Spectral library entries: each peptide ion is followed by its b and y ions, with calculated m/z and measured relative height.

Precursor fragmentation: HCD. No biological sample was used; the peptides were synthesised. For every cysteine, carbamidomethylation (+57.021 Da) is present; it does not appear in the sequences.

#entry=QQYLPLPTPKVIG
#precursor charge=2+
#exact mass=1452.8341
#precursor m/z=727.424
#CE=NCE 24
| m/z | Intensity | label |
| :-: | :-: | :-: |
| 189.123 | 10 | y2 |
| 257.124 | 23 | b2 |
| 288.192 | 2 | y3 |
| 356.224 | 2 | y7++ |
| 416.287 | 1 | y4 |
| 420.188 | 23 | b3 |
| 461.292 | 9 | y9++ |
| 513.340 | 23 | y5 |
| 517.834 | 4 | y10++ |
| 533.272 | 26 | b4 |
| 599.366 | 1 | y11++ |
| 614.387 | 2 | y6 |
| 630.325 | 2 | b5 |
| 633.366 | 18 | b11++ |
| 689.908 | 13 | b12++ |
| 711.440 | 47 | y7 |
| 743.409 | 10 | b6 |
| 824.524 | 4 | y8 |
| 921.577 | 100 | y9 |
| 941.509 | 5 | b8 |
| 1034.661 | 11 | y10 |
| 1197.724 | 16 | y11 |

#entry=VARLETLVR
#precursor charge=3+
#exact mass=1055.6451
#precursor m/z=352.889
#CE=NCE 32
| m/z | Intensity | label |
| :-: | :-: | :-: |
| 171.113 | 5 | b2 |
| 175.119 | 81 | y1 |
| 274.187 | 20 | y2 |
| 327.214 | 6 | b3 |
| 387.271 | 13 | y3 |
| 443.777 | 10 | y7++ |
| 479.296 | 100 | y8++ |
| 488.319 | 21 | y4 |
| 569.341 | 9 | b5 |
| 617.362 | 8 | y5 |
| 670.388 | 4 | b6 |
| 730.446 | 18 | y6 |
| 783.472 | 5 | b7 |

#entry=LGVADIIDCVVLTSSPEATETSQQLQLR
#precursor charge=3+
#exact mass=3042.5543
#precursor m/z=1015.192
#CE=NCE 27
| m/z | Intensity | label |
| :-: | :-: | :-: |
| 175.119 | 38 | y1 |
| 270.181 | 10 | b3 |
| 288.203 | 52 | y2 |
| 341.218 | 14 | b4 |
| 416.262 | 59 | y3 |
| 456.245 | 17 | b5 |
| 529.346 | 34 | y4 |
| 569.329 | 28 | b6 |
| 657.404 | 28 | y5 |
| 682.413 | 14 | b7 |
| 750.886 | 100 | y13++ |
| 785.463 | 21 | y6 |
| 794.402 | 17 | y14++ |
| 797.440 | 17 | b8 |
| 872.495 | 48 | y7 |
| 957.471 | 17 | b9 |
| 973.543 | 93 | y8 |
| 1056.539 | 48 | b10 |
| 1102.585 | 38 | y9 |
| 1155.608 | 69 | b11 |
| 1203.633 | 52 | y10 |
| 1268.692 | 21 | b12 |
| 1274.670 | 21 | y11 |
| 1369.740 | 14 | b13 |
| 1387.698 | 10 | y25++ |
| 1500.765 | 79 | y13 |